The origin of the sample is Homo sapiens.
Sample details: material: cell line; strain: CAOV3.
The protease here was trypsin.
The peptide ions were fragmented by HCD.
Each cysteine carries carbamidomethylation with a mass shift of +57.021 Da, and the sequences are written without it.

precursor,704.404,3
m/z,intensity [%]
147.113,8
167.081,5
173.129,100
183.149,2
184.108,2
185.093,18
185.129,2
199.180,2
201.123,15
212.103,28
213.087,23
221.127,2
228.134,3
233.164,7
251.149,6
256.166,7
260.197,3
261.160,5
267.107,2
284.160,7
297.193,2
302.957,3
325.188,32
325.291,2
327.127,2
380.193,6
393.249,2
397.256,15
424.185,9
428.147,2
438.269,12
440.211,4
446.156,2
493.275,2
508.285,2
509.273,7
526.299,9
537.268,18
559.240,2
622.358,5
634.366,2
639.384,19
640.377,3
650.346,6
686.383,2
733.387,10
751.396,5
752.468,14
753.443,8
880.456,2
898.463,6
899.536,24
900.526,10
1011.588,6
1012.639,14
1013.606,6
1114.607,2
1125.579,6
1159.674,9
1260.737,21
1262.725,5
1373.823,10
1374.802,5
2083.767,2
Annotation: a2 (173.129); internal PNL (325.188); internal PN (212.103); y7 (899.536); internal PD (213.087); y10 (1260.737); y5 (639.384); internal PD-28 (185.093); internal PDPNL (537.268); b2 (201.123); y3 (397.256); y6 (752.468); internal PNLI (438.269); y11 (1373.823); y4 (526.299); internal PDPN (424.185); y1 (147.113); y4-17 (509.273); internal FL-28 (233.164); internal HL (251.149); internal LEH (380.193); y5-17 (622.358); internal FL (261.160); internal DPNL (440.211); internal NL (228.134); y2 (260.197); internal EH (267.107); y4-18 (508.285); internal PN-28 (184.108); internal LLEH (493.275)
Best match: SLPDPNLITFLFLLEHLK with an M+1 precursor (85%); other (15%)
Mods: none
Molecular formula: C102H160N22O26
Matched intensity: 74%
Protein match: Active breakpoint cluster region-related protein (ABR, Q12979)
Protein positions: 763-780
Protein's organism: Homo sapiens
Measured neutral mass: 2110.190 Da (M+1 peak)
Order not fixed by the main ion series: S1-L2, P3-L7, T9-L11